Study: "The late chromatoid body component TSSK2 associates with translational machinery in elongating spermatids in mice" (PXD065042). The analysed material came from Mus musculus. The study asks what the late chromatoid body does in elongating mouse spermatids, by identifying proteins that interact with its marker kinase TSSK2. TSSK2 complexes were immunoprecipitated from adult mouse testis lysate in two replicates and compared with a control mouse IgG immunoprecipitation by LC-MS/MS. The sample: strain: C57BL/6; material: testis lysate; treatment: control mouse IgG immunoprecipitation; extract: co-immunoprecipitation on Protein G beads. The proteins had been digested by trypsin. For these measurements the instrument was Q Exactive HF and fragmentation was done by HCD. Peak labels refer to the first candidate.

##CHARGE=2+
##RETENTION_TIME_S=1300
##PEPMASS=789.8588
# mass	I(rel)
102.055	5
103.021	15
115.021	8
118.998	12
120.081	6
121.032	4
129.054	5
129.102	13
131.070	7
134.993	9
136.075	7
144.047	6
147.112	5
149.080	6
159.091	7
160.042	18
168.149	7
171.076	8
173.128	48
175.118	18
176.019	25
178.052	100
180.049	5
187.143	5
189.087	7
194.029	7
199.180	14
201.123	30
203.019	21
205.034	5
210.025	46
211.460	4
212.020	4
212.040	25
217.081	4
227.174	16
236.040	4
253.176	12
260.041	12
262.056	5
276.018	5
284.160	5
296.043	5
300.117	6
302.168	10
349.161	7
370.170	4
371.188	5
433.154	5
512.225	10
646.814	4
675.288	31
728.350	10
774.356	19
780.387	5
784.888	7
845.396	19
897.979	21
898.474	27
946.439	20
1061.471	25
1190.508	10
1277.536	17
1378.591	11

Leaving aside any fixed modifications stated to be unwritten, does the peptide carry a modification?
No modifications to list.

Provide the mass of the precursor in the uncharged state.
Taking the proton mass 1.00728 off the m/z and then multiplying by 2 gives 1577.703 Da.

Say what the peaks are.
- imm. E, 102.055
- imm. Y, 136.075
- a_2, 173.128
- y_1, 175.118
- b_2, 201.123
- b_3-H2O, 284.160
- b_3, 302.168
- y_3, 349.161
- b_4-H2O, 371.188
- int TSED, 433.154
- y_4, 512.225
- y_5, 675.288
- y_6, 774.356
- y_7, 845.396
- y_8, 946.439
- y_9, 1061.471
- y_10, 1190.508
- y_11, 1277.536
- y_12, 1378.591

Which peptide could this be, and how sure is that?
SLTSEDTAVYYCAR
Probability correct: 99%
Other contenders: none